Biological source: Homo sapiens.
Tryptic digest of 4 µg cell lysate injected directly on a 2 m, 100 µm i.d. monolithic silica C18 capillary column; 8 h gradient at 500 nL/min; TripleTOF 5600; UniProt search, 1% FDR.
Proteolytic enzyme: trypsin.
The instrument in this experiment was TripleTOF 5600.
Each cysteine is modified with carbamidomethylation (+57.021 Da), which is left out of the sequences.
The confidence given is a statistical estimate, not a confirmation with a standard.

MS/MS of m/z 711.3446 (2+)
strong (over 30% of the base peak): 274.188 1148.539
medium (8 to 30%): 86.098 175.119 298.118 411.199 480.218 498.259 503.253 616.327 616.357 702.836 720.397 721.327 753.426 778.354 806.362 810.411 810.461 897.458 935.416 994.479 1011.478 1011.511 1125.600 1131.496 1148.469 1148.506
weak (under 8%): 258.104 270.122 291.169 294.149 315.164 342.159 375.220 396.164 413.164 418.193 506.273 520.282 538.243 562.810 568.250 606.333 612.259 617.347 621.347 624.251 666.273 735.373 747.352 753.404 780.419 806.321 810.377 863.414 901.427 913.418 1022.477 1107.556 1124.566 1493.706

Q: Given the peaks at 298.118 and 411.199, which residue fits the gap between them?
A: The interval measures 113.081 and matches leucine or isoleucine (L/I), residue mass 113.084.

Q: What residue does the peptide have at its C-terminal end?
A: Arginine (R).

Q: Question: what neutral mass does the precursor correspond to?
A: (m/z − 1.00728) × 2 = 1420.675 Da.

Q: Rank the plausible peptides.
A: {"[Gln->pyro-Glu]-QWLNSGHINDVR": 0.99}

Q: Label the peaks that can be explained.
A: imm. L/I 86.098; y1 175.119; a2 270.122; y2 274.188; b2 298.118; int. LNS 315.164; int. NSGH 396.164; b3 411.199; int. HIND 480.218; y4 503.253; precursor-NH3++ 702.836; y6 753.404; b7 806.362; y7 810.411; y8 897.458; b8-H2O 901.427; y9-NH3 994.479; y9 1011.511; y10-NH3 1107.556; y10 1124.566; b10-NH3 1131.496; b10 1148.506

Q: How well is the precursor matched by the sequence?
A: By calculation the m/z is 711.3497, which means an error of -7.1 ppm.

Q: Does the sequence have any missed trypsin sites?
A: No, none.

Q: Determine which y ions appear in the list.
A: y1, y2, y4, y6, y7, y8, y9 and y10.